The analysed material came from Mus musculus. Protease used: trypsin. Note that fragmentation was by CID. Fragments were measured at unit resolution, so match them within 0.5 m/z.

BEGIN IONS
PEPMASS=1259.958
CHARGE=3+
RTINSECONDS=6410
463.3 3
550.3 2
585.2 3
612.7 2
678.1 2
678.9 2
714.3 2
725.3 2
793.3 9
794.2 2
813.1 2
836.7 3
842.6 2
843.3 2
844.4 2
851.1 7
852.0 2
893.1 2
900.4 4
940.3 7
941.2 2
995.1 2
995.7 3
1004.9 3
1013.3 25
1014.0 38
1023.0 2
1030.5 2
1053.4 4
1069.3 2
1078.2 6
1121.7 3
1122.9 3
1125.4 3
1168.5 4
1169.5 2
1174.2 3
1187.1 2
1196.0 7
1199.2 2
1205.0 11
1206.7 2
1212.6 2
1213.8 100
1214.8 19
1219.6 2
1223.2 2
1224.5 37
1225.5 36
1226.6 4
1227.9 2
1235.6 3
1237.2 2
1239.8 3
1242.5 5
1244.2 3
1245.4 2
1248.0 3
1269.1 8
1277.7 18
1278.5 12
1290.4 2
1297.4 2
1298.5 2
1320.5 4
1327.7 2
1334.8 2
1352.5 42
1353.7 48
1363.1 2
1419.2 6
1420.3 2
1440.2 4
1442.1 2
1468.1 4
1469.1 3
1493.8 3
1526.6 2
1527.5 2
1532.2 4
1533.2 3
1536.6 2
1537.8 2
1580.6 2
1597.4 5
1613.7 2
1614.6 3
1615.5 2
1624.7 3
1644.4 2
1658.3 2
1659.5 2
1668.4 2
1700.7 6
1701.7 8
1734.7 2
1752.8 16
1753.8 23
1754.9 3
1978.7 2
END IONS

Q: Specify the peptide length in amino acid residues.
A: The peptide is 30 residues long.

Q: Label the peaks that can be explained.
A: 1213.8 is y(20)²⁺, 1352.5 is b(10), 1014.0 is y(16)²⁺, 1224.5 is b(9), 1225.5 is b(9) 13C, 1277.7 is y(21)²⁺, 1752.8 is b(14), 1205.0 is y(20)-NH3²⁺ or y(20)-H2O²⁺, 793.3 is y(5), 940.3 is y(6), 1078.2 is y(17)²⁺, 1700.7 is y(13), 1168.5 is y(8), 900.4 is b(6), 1468.1 is y(25)²⁺, 1053.4 is y(7), 1125.4 is b(8), 463.3 is y(2), 585.2 is b(3), 843.3 is b(5), 550.3 is y(3), 714.3 is b(4), 1363.1 is b(23)²⁺, 1169.5 is y(8) 13C, 794.2 is y(5) 13C, 941.2 is y(6) 13C, 1613.7 is y(12), 1526.6 is y(11)

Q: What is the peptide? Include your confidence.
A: [TMT6plex]-ELLEEGPQVQPSSEPEVSSTQEDLFDQSSK[TMT6plex]
P(correct): 99%

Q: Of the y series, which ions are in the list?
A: y2, y3, y5, y6, y7, y8, y11, y12, y13, y16, y17, y20, y21 and y25.